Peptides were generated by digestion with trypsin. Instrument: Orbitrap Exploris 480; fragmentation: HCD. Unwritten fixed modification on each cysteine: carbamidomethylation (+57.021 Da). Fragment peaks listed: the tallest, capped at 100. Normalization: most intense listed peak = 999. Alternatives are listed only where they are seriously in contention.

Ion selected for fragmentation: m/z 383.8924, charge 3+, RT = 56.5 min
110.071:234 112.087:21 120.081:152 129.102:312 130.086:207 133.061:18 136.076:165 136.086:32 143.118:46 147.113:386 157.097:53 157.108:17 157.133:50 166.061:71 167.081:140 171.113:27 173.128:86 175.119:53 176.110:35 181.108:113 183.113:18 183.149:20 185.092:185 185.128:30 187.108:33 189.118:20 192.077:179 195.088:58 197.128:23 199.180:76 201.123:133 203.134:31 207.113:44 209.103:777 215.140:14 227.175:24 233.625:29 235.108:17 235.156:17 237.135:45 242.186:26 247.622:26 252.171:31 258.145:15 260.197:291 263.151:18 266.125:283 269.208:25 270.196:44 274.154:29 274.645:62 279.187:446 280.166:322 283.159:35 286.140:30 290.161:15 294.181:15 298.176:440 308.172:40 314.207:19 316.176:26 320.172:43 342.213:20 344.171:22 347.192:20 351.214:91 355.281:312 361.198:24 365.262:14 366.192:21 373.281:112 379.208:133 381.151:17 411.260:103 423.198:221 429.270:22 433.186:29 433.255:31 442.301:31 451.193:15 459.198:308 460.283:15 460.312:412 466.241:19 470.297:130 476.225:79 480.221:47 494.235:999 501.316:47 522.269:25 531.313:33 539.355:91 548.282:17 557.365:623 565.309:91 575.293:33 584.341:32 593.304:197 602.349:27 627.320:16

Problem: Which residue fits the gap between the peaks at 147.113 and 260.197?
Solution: The gap is 113.084, which matches leucine or isoleucine (L/I), residue mass 113.084.

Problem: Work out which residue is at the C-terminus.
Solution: Residue: lysine (K).

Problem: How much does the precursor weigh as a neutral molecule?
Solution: M = (m/z − 1.00728) × 3 = 1148.655 Da.

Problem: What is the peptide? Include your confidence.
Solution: AHGIDVPSLIK (confidence 0.99)

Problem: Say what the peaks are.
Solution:
y1	147.113
y2	260.197
y3	373.281
y4	460.312
y5	557.365
y5(2+)	279.187
b2	209.103
b3	266.125
b4	379.208
b5	494.235
b5(2+)	247.622
b6	593.304
y1-H2O	129.102
y1-NH3	130.086
y2-H2O	242.186
y4-H2O	442.301
y5-H2O	539.355
b4-H2O	361.198
b5-H2O	476.225
b6-H2O	575.293
a2	181.108
a4	351.214
a5	466.241
a6	565.309
GI-CO internal	143.118
PS-CO internal	157.097
PS-H2O internal	167.081
GI internal	171.113
SL-CO internal	173.128
SL-H2O internal	183.113
PS internal	185.092
HG internal	195.088
VP internal	197.128
LI-CO internal	199.180
SL internal	201.123
LI internal	227.175
PSL-H2O internal	280.166
GID internal	286.140
PSL internal	298.176
HGI internal	308.172
SLI internal	314.207
PSLI internal	411.260
HGID internal	423.198
Imm-H	110.071

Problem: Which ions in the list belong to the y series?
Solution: y1, y2, y3, y4 and y5.

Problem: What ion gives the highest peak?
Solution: The signal at m/z 494.235 is annotated b5: the first 5 residues (AHGID), charge 1+.

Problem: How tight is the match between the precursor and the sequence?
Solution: The computed m/z is 383.8924; the error is therefore 0.0 ppm.

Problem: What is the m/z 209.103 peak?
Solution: mz=209.103; ion=b2; description=the first 2 residues (AH), charge 1+